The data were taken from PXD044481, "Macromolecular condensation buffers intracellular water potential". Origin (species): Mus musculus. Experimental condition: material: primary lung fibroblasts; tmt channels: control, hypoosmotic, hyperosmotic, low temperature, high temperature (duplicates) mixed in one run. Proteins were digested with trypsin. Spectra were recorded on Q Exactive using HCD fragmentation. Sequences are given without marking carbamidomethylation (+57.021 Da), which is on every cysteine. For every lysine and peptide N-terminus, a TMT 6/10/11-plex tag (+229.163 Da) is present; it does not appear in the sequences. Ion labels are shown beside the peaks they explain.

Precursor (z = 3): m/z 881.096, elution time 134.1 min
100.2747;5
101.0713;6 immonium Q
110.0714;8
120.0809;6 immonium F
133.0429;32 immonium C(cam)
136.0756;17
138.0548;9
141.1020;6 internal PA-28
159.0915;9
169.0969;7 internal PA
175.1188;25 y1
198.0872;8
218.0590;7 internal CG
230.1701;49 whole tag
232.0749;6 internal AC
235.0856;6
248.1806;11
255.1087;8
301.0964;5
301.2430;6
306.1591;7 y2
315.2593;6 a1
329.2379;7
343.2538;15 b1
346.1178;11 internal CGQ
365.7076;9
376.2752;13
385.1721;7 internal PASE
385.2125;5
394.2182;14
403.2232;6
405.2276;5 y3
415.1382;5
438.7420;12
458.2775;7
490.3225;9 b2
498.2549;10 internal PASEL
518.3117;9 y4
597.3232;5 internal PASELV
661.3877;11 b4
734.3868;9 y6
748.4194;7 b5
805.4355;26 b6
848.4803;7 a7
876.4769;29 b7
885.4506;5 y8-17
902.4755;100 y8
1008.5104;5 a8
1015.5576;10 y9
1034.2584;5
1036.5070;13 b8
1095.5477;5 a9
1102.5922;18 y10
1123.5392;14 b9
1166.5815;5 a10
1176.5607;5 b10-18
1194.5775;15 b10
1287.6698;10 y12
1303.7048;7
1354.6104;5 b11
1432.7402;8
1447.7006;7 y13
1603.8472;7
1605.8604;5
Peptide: LFGNSGACSACGQSIPASELVMR, 99%
Modifications: only the fixed ones
Formula: C107[13C]4H182N31[15N]O36S3
Calculated monoisotopic mass: 2640.2661 Da
Protein: LIM domain transcription factor LMO4 (Lmo4, P61969)
Protein's organism: Mus musculus
Stretches of unproven order: G3-N4, G12-Q13, P16-A17, S18-E19